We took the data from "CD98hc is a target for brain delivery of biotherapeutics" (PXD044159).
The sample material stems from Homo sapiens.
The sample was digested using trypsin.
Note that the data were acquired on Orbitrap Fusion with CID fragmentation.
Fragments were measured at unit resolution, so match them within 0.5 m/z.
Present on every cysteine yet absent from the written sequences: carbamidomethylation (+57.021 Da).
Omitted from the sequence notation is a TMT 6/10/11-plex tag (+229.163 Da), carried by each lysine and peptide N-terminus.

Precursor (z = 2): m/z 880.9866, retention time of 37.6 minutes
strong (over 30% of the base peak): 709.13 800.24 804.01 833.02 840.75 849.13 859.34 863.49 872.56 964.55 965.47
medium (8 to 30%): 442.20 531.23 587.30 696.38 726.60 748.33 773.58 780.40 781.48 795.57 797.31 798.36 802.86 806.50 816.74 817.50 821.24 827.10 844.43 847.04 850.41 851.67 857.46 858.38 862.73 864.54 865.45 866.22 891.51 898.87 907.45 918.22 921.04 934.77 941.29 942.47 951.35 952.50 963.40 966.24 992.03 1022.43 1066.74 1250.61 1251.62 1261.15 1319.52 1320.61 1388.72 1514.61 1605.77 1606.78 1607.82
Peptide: GSHGQTPSPGALPLGR
Confidence in the match: very likely, 90%
Precursor mass error: +3.1 ppm
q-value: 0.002
From protein: Synapsin-1 (SYN1, P17600)
Taxon: Homo sapiens
Neutral mass: 1759.959 Da
Interpreted peaks:
m/z 442.20: y4
m/z 696.38: b5
m/z 709.13: b13²⁺
m/z 780.40: y8 or b6-NH3
m/z 797.31: b6
m/z 850.41: y9-NH3
m/z 963.40: b8-H2O
m/z 964.55: y10
m/z 1250.61: y13
m/z 1319.52: b12